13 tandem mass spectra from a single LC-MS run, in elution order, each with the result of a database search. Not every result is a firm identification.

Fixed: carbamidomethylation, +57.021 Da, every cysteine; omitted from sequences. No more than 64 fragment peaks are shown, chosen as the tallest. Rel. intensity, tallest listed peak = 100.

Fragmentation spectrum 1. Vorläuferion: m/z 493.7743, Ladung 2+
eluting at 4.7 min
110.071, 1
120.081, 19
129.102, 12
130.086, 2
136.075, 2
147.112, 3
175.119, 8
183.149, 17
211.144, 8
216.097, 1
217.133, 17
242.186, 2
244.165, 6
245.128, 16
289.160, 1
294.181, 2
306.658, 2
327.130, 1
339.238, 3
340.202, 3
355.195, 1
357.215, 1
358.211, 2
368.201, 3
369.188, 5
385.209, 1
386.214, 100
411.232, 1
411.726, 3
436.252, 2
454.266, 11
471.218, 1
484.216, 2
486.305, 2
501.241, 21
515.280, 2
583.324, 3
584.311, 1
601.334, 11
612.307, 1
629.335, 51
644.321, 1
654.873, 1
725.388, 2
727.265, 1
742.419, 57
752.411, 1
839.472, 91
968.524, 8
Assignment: no peptide assigned

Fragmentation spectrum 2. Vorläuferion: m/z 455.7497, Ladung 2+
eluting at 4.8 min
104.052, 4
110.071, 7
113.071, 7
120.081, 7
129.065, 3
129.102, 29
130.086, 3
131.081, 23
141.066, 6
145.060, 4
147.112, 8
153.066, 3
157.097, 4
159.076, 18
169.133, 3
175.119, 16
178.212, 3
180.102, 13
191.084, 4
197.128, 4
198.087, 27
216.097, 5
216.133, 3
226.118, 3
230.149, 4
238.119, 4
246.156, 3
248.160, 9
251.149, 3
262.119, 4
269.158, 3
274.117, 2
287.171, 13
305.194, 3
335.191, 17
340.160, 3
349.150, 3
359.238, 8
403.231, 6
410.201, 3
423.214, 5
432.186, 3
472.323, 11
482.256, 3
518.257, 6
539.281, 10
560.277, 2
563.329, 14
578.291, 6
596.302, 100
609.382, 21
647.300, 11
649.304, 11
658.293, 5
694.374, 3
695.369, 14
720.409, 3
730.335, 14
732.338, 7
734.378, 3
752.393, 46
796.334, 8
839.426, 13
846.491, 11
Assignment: unassigned

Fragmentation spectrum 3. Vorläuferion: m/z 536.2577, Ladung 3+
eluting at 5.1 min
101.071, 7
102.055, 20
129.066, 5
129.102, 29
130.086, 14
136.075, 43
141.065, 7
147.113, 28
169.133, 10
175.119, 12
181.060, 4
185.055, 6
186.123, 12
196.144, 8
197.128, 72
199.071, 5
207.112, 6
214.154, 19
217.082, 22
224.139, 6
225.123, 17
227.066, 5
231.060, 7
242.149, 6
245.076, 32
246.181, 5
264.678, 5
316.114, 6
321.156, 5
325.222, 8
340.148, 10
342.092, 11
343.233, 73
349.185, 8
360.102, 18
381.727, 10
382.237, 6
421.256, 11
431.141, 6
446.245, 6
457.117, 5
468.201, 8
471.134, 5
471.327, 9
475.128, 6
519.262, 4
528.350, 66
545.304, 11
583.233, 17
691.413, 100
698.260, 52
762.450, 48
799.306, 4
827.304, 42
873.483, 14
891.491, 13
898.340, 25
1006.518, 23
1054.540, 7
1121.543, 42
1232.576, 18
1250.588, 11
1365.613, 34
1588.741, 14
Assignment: unassigned

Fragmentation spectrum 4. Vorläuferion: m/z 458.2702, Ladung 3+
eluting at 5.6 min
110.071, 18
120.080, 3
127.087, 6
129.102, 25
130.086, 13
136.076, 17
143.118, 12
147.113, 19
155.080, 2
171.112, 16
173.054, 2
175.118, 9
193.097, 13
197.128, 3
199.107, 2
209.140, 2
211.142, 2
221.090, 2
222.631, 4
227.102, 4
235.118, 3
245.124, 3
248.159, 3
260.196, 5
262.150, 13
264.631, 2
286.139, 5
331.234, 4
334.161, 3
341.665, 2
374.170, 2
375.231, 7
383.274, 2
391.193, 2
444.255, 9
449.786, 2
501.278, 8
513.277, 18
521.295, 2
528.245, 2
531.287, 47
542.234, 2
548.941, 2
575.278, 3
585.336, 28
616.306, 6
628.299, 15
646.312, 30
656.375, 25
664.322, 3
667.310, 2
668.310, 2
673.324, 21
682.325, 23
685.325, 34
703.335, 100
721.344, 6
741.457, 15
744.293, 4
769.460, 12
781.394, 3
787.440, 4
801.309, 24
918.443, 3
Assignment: unassigned

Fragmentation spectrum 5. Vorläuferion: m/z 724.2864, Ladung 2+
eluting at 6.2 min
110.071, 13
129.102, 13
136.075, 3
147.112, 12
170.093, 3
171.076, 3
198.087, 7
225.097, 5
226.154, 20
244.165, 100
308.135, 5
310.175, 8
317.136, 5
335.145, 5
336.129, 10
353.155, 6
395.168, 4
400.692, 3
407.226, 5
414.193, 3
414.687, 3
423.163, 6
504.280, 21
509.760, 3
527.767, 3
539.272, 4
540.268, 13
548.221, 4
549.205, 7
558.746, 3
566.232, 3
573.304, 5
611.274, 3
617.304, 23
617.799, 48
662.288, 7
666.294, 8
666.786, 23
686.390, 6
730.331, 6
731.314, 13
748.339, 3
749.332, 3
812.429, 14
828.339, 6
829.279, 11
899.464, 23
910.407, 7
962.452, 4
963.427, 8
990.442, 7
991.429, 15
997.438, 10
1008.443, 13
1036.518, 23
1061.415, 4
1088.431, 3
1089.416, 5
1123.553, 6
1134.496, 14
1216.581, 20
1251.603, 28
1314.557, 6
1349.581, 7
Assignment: unidentified

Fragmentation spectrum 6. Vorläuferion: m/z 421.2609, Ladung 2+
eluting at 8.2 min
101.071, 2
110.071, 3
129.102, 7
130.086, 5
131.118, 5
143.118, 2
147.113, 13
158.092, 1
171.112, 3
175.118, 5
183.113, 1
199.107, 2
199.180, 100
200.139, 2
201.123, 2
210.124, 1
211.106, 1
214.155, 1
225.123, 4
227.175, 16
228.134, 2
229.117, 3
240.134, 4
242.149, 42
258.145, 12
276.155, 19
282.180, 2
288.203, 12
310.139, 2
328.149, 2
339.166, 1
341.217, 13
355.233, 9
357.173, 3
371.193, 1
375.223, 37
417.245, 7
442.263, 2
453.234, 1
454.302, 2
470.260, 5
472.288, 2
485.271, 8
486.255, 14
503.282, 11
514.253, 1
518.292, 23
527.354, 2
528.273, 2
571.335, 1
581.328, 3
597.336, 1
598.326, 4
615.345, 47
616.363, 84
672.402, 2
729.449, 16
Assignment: LIPTELR
Reliability: possible
Lower-ranked matches: IIPTEIR - possible
I/L variants: identical fragment masses.
Interpreted peaks for the first candidate:
101.071, 2 n/a
110.071, 3 n/a
129.102, 7 n/a
130.086, 5 n/a
131.118, 5 n/a
143.118, 2 n/a
147.113, 13 n/a
158.092, 1 y1-NH3
171.112, 3 n/a
175.118, 5 y1
183.113, 1 n/a
199.107, 2 n/a
199.180, 100 a2
200.139, 2 n/a
201.123, 2 n/a
210.124, 1 n/a
211.106, 1 n/a
214.155, 1 n/a
225.123, 4 n/a
227.175, 16 b2
228.134, 2 n/a
229.117, 3 n/a
240.134, 4 n/a
242.149, 42 n/a
258.145, 12 n/a
276.155, 19 n/a
282.180, 2 n/a
288.203, 12 y2
310.139, 2 int. PTE-H2O
328.149, 2 int. PTE
339.166, 1 n/a
341.217, 13 n/a
355.233, 9 n/a
357.173, 3 n/a
371.193, 1 n/a
375.223, 37 n/a
417.245, 7 y3
442.263, 2 n/a
453.234, 1 n/a
454.302, 2 n/a
470.260, 5 n/a
472.288, 2 n/a
485.271, 8 n/a
486.255, 14 n/a
503.282, 11 n/a
514.253, 1 n/a
518.292, 23 y4
527.354, 2 n/a
528.273, 2 n/a
571.335, 1 n/a
581.328, 3 n/a
597.336, 1 y5-H2O
598.326, 4 n/a
615.345, 47 y5
616.363, 84 n/a
672.402, 2 n/a
729.449, 16 n/a

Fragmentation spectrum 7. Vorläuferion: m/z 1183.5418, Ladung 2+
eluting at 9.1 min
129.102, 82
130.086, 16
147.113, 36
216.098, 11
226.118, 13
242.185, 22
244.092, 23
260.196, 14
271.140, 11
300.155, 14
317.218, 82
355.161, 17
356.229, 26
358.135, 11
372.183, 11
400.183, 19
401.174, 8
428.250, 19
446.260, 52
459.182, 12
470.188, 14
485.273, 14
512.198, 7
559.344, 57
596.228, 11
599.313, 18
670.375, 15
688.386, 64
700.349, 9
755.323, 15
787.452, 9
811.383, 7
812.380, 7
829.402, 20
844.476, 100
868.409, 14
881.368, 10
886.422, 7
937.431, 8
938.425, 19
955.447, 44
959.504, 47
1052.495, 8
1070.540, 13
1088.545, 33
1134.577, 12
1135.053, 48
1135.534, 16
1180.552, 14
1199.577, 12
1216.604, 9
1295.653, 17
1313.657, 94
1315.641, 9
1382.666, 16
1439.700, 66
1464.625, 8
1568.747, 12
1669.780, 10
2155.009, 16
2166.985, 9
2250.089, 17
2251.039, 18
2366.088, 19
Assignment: not identified

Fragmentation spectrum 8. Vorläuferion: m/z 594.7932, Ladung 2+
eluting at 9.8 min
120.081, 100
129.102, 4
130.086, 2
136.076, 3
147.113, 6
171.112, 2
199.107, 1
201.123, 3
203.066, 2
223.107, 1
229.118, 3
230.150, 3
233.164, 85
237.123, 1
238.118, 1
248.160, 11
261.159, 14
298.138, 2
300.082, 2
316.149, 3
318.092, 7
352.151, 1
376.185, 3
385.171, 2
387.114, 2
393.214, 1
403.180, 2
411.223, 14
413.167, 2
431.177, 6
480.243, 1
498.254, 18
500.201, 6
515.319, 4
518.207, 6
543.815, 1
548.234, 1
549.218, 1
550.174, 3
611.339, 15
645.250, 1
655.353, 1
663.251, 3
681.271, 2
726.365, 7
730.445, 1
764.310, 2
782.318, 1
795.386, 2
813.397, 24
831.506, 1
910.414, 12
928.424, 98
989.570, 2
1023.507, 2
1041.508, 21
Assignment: no confident match

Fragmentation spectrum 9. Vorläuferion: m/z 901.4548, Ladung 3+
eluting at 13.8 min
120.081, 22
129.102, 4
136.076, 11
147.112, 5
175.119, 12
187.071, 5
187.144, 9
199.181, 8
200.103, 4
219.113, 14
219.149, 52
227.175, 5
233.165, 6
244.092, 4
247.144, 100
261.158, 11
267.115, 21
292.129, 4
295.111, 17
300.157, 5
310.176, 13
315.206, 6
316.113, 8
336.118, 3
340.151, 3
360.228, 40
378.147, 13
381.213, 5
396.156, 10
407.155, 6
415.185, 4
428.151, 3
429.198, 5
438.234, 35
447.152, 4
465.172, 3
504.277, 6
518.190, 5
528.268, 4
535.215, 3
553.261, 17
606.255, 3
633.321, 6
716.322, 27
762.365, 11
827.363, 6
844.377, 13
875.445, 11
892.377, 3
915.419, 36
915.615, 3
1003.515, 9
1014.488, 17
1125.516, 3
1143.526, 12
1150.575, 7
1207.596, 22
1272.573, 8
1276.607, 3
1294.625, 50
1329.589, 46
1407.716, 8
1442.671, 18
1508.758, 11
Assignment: not identified

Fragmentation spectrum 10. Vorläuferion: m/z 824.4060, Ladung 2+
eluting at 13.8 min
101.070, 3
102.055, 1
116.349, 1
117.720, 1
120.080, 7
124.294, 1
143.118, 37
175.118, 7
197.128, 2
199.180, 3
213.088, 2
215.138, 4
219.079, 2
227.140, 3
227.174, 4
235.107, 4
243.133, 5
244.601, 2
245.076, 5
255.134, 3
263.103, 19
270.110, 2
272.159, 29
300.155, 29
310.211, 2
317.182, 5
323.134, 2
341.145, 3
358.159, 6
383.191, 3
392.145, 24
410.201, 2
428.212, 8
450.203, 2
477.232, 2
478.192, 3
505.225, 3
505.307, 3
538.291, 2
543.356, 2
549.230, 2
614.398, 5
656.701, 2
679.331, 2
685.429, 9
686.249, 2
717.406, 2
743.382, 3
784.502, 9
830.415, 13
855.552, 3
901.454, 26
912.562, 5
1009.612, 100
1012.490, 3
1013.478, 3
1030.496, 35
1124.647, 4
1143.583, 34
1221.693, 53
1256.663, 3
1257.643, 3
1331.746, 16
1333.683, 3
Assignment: unknown

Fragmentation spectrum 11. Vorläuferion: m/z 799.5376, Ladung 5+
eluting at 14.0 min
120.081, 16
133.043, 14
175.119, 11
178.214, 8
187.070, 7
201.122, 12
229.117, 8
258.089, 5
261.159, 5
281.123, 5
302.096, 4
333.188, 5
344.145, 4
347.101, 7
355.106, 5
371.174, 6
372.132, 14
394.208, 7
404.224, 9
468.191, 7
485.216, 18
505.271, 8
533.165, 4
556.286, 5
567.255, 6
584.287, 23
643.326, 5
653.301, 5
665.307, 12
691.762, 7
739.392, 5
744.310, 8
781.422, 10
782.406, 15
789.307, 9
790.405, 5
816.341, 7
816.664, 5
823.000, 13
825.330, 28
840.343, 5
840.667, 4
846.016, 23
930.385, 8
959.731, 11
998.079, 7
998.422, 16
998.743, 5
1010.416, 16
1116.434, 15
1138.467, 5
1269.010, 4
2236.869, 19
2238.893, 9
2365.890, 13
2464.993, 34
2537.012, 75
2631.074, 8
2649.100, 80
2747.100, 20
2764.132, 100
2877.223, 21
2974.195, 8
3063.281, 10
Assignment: no reliable match

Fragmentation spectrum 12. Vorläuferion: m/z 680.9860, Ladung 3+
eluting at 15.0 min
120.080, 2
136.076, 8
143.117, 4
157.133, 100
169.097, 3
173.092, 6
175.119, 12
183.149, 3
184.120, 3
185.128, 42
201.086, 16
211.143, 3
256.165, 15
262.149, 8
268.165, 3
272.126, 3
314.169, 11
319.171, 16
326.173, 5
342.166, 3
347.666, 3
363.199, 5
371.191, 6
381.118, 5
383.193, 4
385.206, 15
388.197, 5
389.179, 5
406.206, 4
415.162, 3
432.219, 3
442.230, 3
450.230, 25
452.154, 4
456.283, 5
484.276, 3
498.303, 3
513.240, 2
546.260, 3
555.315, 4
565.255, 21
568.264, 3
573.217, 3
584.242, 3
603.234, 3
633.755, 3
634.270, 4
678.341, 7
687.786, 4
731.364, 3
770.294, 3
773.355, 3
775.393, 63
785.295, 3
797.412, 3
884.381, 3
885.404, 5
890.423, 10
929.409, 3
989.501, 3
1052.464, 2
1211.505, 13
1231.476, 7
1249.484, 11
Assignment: unknown

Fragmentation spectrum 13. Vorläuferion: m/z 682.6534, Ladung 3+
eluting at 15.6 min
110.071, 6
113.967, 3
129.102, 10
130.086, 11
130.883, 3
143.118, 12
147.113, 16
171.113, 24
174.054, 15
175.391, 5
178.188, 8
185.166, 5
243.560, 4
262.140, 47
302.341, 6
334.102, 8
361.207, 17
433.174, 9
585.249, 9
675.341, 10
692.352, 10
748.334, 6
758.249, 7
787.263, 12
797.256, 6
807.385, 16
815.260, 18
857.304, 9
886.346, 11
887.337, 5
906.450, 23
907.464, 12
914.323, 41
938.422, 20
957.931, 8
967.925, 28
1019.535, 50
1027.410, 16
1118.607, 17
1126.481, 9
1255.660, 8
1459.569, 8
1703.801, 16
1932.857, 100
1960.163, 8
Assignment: unknown

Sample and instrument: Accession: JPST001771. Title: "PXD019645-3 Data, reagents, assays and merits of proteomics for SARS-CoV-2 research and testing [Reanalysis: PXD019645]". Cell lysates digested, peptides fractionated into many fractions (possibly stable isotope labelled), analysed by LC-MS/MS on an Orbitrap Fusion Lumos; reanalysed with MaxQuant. Experimental condition: material: cells. The proteins underwent trypsin digestion. MS used: Orbitrap Fusion Lumos.